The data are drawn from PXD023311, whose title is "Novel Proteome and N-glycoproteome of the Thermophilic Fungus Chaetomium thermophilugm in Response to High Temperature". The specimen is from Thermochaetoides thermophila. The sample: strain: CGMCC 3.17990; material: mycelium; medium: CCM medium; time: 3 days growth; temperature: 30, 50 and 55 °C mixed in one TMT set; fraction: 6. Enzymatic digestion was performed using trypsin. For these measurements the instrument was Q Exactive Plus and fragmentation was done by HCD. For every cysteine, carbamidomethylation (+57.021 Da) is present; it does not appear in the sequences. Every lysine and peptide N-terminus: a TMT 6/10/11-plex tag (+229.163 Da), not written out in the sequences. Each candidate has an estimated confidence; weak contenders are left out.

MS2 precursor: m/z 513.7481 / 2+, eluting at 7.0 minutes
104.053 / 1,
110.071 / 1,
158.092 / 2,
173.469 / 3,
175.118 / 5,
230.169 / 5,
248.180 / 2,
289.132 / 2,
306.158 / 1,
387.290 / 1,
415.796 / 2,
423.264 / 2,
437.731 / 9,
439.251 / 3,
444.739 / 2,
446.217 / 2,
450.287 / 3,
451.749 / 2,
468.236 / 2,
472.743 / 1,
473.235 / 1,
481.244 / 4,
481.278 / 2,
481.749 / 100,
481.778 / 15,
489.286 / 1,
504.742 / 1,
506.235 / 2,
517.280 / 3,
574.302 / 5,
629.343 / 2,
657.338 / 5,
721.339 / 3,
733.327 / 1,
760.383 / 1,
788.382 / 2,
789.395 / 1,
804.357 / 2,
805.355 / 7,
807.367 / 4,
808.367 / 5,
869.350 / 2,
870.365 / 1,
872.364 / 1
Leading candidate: GTEGM[+15.9949]MR
Probability: 90%
Modifications: oxidation on M5; Chemical formula: C37[13C]4H72N11[15N]O14S2; Monoisotopic mass: 1025.4837 Da; Precursor mass error: -2.0 ppm; Backbone bonds with an ion: 4 of 6; Taxon: Chaetomium thermophilum; Precursor neutral mass: 1025.482 Da; Stretches of unproven order: G1-E3
Labelled peaks: p-CH4SO++ (481.75) | tag ion (230.17) | y1 (175.12) | b5-CH4SO (657.34) | b4 (574.30) | b5 (721.34) | b3 (517.28) | y1-NH3 (158.09) | b6-CH4SO (788.38) | y4-CH4SO (446.22) | y2-NH3 (289.13) | a3 (489.29) | p-H2O++ (504.74) | immonium M (104.05) | y2 (306.16)